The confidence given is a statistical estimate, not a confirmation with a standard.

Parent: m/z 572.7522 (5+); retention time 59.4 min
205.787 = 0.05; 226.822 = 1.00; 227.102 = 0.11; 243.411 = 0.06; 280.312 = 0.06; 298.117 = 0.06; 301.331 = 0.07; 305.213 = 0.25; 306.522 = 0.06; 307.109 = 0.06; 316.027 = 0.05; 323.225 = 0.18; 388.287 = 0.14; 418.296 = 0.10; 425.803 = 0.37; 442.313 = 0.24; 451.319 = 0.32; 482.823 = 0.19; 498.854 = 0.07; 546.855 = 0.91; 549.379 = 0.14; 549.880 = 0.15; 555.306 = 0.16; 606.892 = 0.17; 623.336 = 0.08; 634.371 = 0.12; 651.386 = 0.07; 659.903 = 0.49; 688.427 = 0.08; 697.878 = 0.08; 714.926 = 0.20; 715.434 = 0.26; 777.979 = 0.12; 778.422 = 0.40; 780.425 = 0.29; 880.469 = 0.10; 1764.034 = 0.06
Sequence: [TMTpro]-LK[TMTpro]NQPELSEDTIK[TMTpro]K[TMTpro]
Estimated probability: 99%
Also possible: none in contention
PTMs: a TMTpro tag on the N-terminus, a TMTpro tag on K2, a TMTpro tag on K13 and a TMTpro tag on K14
Formula: C103[13C]28H223N23[15N]8O37
Calculated monoisotopic mass: 2858.7223 Da
Intensity explained: 55%
Order not shown by the fragments: P5-E6, S8-E9
Fragment assignments:
- y1, 451.32
- y2^2, 442.31
- y3^2, 498.85
- y4^2, 549.38
- y5^2, 606.89
- y7^2, 714.93
- b1, 418.30
- b2^2, 425.80
- b3^2, 482.82
- b4^2, 546.86
- b6^2, 659.90
- b6-17^2, 651.39
- int. PE, 227.10
- intact tag, 305.21
- y4^2 iso1, 549.88
- y7^2 iso1, 715.43

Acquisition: Proteolysis was carried out with trypsin. Spectra from Orbitrap Fusion Lumos.